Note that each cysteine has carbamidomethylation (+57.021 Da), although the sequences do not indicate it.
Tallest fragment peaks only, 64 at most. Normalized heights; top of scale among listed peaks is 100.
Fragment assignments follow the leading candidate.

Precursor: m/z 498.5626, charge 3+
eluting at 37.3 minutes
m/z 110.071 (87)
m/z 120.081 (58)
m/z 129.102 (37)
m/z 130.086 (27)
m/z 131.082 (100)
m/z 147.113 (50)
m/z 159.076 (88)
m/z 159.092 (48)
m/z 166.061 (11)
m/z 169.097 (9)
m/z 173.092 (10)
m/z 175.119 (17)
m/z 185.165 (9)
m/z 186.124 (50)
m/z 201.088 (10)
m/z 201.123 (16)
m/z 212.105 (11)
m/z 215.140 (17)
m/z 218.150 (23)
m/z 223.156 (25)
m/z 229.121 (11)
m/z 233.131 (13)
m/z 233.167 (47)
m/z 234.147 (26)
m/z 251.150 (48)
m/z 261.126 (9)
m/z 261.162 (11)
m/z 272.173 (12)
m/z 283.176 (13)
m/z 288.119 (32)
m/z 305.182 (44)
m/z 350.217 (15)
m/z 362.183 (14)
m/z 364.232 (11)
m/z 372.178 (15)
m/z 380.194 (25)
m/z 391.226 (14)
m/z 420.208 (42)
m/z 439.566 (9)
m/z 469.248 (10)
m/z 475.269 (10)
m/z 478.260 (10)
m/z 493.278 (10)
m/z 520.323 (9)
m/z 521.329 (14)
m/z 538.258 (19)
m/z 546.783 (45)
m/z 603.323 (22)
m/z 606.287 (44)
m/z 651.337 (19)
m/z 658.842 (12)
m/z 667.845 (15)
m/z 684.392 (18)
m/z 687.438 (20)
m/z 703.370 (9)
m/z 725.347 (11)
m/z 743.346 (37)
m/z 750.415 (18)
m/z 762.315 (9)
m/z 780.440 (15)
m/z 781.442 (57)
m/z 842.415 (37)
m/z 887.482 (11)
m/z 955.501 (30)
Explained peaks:
ion	m/z
y1	147.113
y2	234.147
y6	762.315
b2	261.162
y1-H2O	129.102
y1-NH3	130.086
a2	233.167
H immonium	110.071
F immonium	120.081
W immonium	159.092
Sequence: FILDGWHEM[Oxidation]DSK
Match confidence: 0.90
Modified residues: oxidation on M9 | Formula: C67H96N16O21S | Share of listed intensity explained: 25% | Bonds covered: 4 of 11 | Observed mass: 1492.666 Da

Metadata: Sampled organism(s): Bos taurus. Experimental condition: strain: Holstein; material: rumen epithelium. The digest was prepared with trypsin. The fragmentation method was HCD, and the measurements were made on Q Exactive HF.